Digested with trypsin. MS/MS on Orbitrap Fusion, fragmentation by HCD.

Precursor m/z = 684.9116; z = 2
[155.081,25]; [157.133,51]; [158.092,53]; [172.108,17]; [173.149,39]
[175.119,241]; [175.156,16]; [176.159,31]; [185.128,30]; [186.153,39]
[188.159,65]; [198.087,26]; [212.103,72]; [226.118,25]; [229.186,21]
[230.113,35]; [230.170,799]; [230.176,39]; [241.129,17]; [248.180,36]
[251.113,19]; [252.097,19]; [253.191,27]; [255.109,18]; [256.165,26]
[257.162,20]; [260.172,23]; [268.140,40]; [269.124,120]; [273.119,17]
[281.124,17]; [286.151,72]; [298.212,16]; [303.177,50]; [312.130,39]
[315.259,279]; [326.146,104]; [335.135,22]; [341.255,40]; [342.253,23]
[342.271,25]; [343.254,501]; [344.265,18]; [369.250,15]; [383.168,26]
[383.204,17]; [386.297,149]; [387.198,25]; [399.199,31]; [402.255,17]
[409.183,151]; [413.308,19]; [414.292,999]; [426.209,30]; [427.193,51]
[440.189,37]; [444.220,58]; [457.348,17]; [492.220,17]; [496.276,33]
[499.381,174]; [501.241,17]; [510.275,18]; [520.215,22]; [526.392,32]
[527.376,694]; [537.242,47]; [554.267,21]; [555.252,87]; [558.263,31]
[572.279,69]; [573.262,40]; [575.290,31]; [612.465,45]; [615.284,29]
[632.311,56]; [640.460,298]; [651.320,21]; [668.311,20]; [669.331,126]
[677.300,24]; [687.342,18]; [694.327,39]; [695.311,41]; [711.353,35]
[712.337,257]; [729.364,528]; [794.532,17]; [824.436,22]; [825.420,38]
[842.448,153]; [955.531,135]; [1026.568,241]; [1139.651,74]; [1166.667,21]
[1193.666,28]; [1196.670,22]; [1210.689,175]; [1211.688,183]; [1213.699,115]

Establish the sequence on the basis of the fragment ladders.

The precursor ion (m/z 684.9116, charge 2+) has a neutral mass of 1367.809 Da.

In the y series, reading runs from the C-terminus and begins at water plus a proton (19.018):
y1 175.119: +156.101 = R
y2 303.177: +128.058 = Q
y(n) 575.290: +272.113 = an unread stretch
y(n) 632.311: +57.021 = G
y(n) 729.364: +97.053 = P
y(n) 842.448: +113.084 = L/I
y(n) 955.531: +113.083 = L/I
y(n) 1026.568: +71.037 = A
Step from the last y ion to MH+: 342.25 = L/I with the terminal +229.16

Start at 1.007 (a proton) and follow the b series from the N-terminus:
b1 343.254: +342.247 = L/I with the terminal +229.16
b2 414.292: +71.038 = A
b3 527.376: +113.084 = L/I
b4 640.460: +113.084 = L/I
b6 794.532: +154.072 = a gap that could be G + P

What the steps support is (tmt)-LALLPG[272.113 Da]QR; they leave the rest open. I and L are not distinguished.

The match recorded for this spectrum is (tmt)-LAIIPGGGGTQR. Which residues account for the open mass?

Gap 272.113 -> GGGT (272.112)
The peptide's calculated mass is 1367.809 Da.

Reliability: 99%
What each peak is: 414.292 (b2), 230.170 (intact tag), 527.376 (b3), 729.364 (y8), 343.254 (b1), 640.460 (b4), 315.259 (a1), 712.337 (y8-NH3), 1026.568 (y11), 175.119 (y1), 499.381 (a3), 842.448 (y9), 386.297 (a2), 955.531 (y10), 269.124 (PGGG internal), 326.146 (PGGGG internal), 212.103 (PGG internal), 286.151 (y2-NH3), 444.220 (y4-NH3), 632.311 (y7), 158.092 (y1-NH3), 427.193 (PGGGGT internal), 157.133 (AI-CO internal), 303.177 (y2), 612.465 (a4), 825.420 (y9-NH3), 711.353 (y8-H2O), 230.113 (TQ internal), 558.263 (y6-NH3), 575.290 (y6), 185.128 (AI internal), 615.284 (y7-NH3), 387.198 (y3-NH3), 155.081 (PG internal), 824.436 (y9-H2O), 273.119 (GGGT internal), 794.532 (b6), 501.241 (y5-NH3), 298.212 (AII internal)